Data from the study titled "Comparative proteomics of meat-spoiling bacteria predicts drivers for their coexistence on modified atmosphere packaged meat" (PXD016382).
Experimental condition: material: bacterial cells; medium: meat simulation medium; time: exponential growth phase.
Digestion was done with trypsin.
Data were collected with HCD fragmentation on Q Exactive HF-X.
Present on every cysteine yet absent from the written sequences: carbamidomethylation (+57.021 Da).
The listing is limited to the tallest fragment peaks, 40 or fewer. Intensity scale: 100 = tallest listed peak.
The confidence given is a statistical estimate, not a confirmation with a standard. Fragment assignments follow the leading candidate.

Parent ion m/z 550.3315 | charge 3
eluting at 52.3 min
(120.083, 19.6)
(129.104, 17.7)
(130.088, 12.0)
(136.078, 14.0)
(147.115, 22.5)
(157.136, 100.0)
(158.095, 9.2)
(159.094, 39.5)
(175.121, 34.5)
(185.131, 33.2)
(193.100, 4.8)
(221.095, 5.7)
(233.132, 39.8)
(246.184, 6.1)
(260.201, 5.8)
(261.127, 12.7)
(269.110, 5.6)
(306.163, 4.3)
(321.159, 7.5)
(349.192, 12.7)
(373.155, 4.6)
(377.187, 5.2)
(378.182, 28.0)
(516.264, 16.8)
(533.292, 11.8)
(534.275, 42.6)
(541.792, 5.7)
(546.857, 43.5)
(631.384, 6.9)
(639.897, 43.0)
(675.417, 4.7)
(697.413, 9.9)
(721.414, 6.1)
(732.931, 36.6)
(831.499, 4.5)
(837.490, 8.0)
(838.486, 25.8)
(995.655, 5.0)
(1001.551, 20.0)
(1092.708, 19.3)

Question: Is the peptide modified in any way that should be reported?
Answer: No, there is none to report.

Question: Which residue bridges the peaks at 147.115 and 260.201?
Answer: They sit 113.086 apart, and that matches leucine or isoleucine (L/I) (residue mass 113.084).

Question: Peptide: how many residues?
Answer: The peptide has 14 residues.

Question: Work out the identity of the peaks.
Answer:
157.14 → a(2)
546.86 → y(9)^2+
639.90 → y(10)^2+
159.09 → immonium W
732.93 → y(12)^2+
185.13 → b(2)
147.12 → y(1)
1092.71 → y(9)
129.10 → y(1)-H2O
130.09 → y(1)-NH3
697.41 → y(11)^2+
631.38 → y(10)-NH3^2+
260.20 → y(2)
995.66 → y(8)
373.16 → ADW internal

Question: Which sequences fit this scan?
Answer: AIADWPLQRPQLLK (confidence 99%)

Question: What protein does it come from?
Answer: N5-carboxyaminoimidazole ribonucleotide synthase (purK, A0A1D2K8D7, Brochothrix thermosphacta), residues 295 to 308.